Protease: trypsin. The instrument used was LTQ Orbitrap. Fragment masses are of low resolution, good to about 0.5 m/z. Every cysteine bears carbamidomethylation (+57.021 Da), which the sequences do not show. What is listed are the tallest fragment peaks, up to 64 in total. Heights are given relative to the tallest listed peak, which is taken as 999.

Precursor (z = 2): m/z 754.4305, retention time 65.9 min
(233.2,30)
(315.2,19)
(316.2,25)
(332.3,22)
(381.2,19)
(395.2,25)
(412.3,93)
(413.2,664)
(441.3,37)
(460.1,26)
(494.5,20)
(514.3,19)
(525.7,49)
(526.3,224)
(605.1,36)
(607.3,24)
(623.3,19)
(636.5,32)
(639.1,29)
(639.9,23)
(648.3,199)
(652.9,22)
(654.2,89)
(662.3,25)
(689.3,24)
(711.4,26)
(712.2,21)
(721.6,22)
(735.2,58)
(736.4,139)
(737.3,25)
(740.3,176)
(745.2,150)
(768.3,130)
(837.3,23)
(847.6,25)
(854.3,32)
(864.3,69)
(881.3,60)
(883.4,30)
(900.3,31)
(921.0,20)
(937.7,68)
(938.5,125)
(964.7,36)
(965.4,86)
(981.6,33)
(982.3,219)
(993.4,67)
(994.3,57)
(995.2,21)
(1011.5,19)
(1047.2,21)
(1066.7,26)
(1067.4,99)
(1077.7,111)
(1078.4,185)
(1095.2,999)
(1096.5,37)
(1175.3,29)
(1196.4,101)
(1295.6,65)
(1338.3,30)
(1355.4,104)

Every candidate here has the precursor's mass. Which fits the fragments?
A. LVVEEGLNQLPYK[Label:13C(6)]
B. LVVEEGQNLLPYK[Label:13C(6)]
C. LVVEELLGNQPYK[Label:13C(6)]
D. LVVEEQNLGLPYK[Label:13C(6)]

LVVEEGLNQLPYK[Label:13C(6)], listed as A. Count of matched b and y ions: 17 for A, 14 for B, 11 for C and 12 for D.

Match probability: 0.99
Identified fragments: 316.2 -> y2 +YK[Label:13C(6)] | 413.2 -> y3 +P | 526.3 -> y4 +L | 654.2 -> y5 +Q | 768.3 -> y6 +N | 881.3 -> y7 +L | 938.5 -> y8 +G | 1067.4 -> y9 +E | 1196.4 -> y10 +E | 1295.6 -> y11 +V | 648.3 -> y11^2+ | 740.3 -> b7 | 854.3 -> b8 +N | 982.3 -> b9 +Q | 1095.2 -> b10 +L | 1355.4 -> b12 +PY | 395.2 -> y3-H2O | 864.3 -> y7-NH3 | 837.3 -> b8-NH3 | 965.4 -> b9-NH3 | 1078.4 -> b10-NH3 | 745.2 -> prec-H2O^2+